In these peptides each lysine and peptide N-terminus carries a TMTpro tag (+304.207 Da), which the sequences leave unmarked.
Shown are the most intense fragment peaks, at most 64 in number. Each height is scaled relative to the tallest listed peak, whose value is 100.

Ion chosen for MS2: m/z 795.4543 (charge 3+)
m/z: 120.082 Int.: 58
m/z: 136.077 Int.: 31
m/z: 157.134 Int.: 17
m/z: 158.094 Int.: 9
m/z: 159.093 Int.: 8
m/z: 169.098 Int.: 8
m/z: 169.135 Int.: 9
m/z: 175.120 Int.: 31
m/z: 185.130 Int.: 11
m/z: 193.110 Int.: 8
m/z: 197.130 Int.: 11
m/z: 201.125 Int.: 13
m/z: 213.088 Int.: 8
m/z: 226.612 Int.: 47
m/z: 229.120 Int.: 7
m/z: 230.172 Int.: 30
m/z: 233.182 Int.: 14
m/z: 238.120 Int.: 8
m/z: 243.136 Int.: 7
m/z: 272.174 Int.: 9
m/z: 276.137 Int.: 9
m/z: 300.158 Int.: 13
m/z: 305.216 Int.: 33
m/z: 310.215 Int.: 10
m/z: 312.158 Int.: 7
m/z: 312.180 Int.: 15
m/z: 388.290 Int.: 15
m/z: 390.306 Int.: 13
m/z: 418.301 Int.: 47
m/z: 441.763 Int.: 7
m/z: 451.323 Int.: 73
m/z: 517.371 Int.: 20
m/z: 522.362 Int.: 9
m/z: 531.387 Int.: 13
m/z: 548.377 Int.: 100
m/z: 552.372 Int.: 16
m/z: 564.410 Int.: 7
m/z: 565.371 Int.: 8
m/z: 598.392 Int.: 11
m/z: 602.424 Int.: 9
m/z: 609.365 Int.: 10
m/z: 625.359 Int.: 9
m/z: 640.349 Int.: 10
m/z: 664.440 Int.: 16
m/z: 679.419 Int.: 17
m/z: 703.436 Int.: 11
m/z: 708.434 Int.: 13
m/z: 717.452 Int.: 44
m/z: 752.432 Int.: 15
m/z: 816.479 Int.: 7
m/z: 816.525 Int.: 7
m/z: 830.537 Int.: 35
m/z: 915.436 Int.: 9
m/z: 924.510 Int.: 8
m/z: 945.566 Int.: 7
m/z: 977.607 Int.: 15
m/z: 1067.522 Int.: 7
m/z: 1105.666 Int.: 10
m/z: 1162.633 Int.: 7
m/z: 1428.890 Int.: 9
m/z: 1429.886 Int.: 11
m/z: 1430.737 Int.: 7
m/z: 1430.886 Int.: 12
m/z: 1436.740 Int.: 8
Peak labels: {"immonium F": 120.082, "immonium Y": 136.077, "internal IA-28": 157.134, "internal IA": 185.130, "internal DI-28": 201.125, "internal DI": 229.120, "internal FQ": 276.137, "internal IAD": 300.158, "intact tag": 305.216, "a1": 390.306, "b1": 418.301, "y1": 451.323, "b2": 531.387, "y2": 548.377, "b3": 602.424, "y8^2+": 640.349, "y3": 679.419, "b4": 717.452, "y4": 816.479, "b5": 830.537, "b6": 977.607, "b7": 1105.666}
Best match: IIADIFQYTAQHMPK - confident
Precursor error: +8.0 ppm | Matched intensity: 54% | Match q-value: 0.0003 | Organism: Mus musculus | Stretches of unproven order: Y8-Q11

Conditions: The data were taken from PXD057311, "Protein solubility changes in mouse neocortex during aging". The sample comes from Mus musculus. Conditions of this sample: run type: fraction series; material: neocortex; fraction: basic pH fraction 54. Peptides were produced with trypsin as the protease. Fragmentation by HCD; spectra measured on Orbitrap Exploris 480.